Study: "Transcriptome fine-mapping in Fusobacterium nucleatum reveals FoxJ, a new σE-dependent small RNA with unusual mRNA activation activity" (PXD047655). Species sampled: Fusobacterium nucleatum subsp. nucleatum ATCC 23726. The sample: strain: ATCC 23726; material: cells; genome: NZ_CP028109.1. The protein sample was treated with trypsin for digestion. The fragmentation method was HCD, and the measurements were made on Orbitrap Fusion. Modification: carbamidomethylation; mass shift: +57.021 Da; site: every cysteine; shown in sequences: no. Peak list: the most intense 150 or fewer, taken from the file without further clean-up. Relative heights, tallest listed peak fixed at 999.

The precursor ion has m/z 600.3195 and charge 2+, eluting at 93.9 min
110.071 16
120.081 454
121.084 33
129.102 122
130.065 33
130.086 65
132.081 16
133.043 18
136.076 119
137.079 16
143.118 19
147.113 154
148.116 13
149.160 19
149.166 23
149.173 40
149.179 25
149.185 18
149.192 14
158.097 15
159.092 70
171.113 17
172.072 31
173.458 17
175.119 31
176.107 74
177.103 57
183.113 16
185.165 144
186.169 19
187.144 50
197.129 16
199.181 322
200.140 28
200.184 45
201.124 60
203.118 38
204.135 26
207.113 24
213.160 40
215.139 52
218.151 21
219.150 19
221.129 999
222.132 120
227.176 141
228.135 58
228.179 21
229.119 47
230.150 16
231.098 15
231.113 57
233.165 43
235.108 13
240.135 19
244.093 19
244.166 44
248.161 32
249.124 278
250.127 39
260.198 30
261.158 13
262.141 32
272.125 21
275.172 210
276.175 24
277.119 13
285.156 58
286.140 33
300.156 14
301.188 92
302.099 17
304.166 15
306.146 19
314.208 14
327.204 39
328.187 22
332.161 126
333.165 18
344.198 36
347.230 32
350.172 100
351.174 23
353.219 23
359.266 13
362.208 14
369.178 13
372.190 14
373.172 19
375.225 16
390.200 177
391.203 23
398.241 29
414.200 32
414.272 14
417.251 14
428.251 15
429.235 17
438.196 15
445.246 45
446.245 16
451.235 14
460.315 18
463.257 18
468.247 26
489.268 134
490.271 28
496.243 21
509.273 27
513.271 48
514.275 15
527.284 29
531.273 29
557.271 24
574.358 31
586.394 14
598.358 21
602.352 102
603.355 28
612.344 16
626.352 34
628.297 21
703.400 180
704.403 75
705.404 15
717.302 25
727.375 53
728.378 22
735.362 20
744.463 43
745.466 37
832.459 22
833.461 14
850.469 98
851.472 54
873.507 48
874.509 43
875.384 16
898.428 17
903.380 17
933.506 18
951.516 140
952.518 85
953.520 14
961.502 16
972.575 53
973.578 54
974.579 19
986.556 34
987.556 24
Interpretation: TFTFTLVDGAK
Conf.: firm, 99%
PTMs: none | Formula: C56H86N12O17 | Calculated monoisotopic mass: 1198.6234 Da | Matched intensity: 59% | Backbone bonds with an ion: 9 of 10 | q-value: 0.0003 | Neutral mass: 1198.624 Da
Annotation: 147.113 -> y_1; 218.151 -> y_2; 275.172 -> y_3; 390.200 -> y_4; 489.268 -> y_5; 602.352 -> y_6; 703.400 -> y_7; 850.469 -> y_8; 951.516 -> y_9; 249.124 -> b_2; 350.172 -> b_3; 129.102 -> y_1-H2O; 130.086 -> y_1-NH3; 200.140 -> y_2-H2O; 201.124 -> y_2-NH3; 372.190 -> y_4-H2O; 373.172 -> y_4-NH3; 832.459 -> y_8-H2O; 933.506 -> y_9-H2O; 231.113 -> b_2-H2O; 332.161 -> b_3-H2O; 221.129 -> a_2; 185.165 -> int LV-CO; 187.144 -> int TL-CO; 197.129 -> int TL-H2O; 213.160 -> int LV; 215.139 -> int TL; 244.093 -> int DGA; 272.125 -> int VDG; 314.208 -> int TLV; 328.187 -> int LVD; 344.198 -> int FTL-H2O; 362.208 -> int FTL; 429.235 -> int TLVD; 463.257 -> int TFTL; 120.081 -> imm(F); 121.084 -> imm(F) M+1; 148.116 -> y_1 M+1; 186.169 -> int LV-CO M+1; 222.132 -> a_2 M+1; 250.127 -> b_2 M+1; 276.175 -> y_3 M+1; 333.165 -> b_3-H2O M+1; 351.174 -> b_3 M+1; 391.203 -> y_4 M+1; 490.271 -> y_5 M+1; 603.355 -> y_6 M+1; 704.403 -> y_7 M+1; 705.404 -> y_7 M+2; 833.461 -> y_8-H2O M+1; 851.472 -> y_8 M+1; 952.518 -> y_9 M+1; 953.520 -> y_9 M+2